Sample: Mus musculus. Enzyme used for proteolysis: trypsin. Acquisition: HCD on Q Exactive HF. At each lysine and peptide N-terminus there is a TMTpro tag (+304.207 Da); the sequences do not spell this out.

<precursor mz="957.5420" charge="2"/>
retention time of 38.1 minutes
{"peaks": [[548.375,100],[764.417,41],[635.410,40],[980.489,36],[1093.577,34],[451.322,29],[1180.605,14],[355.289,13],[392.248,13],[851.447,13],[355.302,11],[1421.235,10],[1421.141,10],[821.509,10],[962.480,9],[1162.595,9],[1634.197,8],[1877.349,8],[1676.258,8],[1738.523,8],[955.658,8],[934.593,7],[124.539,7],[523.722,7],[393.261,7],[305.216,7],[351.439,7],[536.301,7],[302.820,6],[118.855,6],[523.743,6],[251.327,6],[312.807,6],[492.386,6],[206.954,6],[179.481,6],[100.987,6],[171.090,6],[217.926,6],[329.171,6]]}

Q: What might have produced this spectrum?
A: SGSLDSELSVSPK, probability 0.99

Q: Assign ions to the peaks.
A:
305.216  tag ion
392.248  b1
451.322  y1
536.301  b3
548.375  y2
635.410  y3
764.417  b5
821.509  y5
851.447  b6
934.593  y6
962.480  b7-H2O
980.489  b7
1093.577  b8
1162.595  b9-H2O
1180.605  b9

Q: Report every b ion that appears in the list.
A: b1, b3, b5, b6, b7, b8 and b9.

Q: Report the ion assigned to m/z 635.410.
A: The m/z 635.410 peak is y3, meaning the last 3 residues (SPK), charge 1+.

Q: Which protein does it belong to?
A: A-kinase anchor protein 13 (Akap13, E9Q394), residues 2682 to 2694.